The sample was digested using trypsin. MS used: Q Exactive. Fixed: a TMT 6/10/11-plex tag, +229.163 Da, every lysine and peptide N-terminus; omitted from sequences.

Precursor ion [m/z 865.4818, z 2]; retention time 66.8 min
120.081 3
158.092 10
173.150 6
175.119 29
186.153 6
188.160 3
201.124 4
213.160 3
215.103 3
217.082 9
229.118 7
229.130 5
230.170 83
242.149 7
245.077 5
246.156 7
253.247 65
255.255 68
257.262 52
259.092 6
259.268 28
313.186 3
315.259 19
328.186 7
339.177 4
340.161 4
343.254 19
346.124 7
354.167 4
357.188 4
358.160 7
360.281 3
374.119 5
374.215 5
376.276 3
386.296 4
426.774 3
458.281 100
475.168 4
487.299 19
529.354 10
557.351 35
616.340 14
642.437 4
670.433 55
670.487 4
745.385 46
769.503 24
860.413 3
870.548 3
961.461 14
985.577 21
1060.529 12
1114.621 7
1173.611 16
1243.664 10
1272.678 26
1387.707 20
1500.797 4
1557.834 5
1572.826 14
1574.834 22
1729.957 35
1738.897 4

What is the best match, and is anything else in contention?
IDVLVTDEELQAR
Match confidence: 0.99

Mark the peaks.
158.092 -> y1-NH3, 175.119 -> y1, 201.124 -> int(VT), 213.160 -> int(VL), 215.103 -> int(DV), 217.082 -> int(TD), 229.130 -> y2-NH3, 230.170 -> whole tag, 242.149 -> int(LQ), 245.077 -> int(DE), 246.156 -> y2, 259.092 -> int(EE), 313.186 -> int(LQA), 315.259 -> a1, 328.186 -> int(DVL), 343.254 -> b1, 346.124 -> int(TDE), 357.188 -> y3-NH3, 374.119 -> int(DEE), 374.215 -> y3, 458.281 -> b2, 475.168 -> int(TDEE), 487.299 -> y4, 529.354 -> a3, 557.351 -> b3, 616.340 -> y5, 642.437 -> a4, 670.433 -> b4, 745.385 -> y6, 769.503 -> b5, 860.413 -> y7, 870.548 -> b6, 961.461 -> y8, 985.577 -> b7, 1060.529 -> y9, 1114.621 -> b8, 1173.611 -> y10, 1243.664 -> b9, 1272.678 -> y11, 1387.707 -> y12, 1729.957 -> precursor